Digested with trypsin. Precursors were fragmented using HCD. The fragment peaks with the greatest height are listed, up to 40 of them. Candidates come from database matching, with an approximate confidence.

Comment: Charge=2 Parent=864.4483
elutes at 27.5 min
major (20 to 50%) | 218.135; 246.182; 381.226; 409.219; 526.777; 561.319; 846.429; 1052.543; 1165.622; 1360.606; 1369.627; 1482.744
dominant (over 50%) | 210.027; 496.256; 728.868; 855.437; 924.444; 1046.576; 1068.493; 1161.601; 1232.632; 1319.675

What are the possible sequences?
1) GLTHSAN[+0.9840]GSLEVSDIVK: 0.98

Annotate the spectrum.
1161.60 = y11, 1319.68 = y13, 728.87 = y14^2, 1046.58 = y10, 1068.49 = b11, 855.44 = precursor-18^2, 1232.63 = y12, 496.26 = b5, 246.18 = y2, 1369.63 = b14, 409.22 = b4, 381.23 = a4, 561.32 = y5

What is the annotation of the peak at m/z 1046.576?
At m/z 1046.576: y10, corresponding to the last 10 residues (GSLEVSDIVK), charge 1+.

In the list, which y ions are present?
y2, y5, y10, y11, y12, y13 and y14.

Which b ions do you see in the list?
b4, b5, b11 and b14.

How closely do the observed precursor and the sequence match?
The m/z should be 864.4441 in theory, so the error is +4.8 ppm.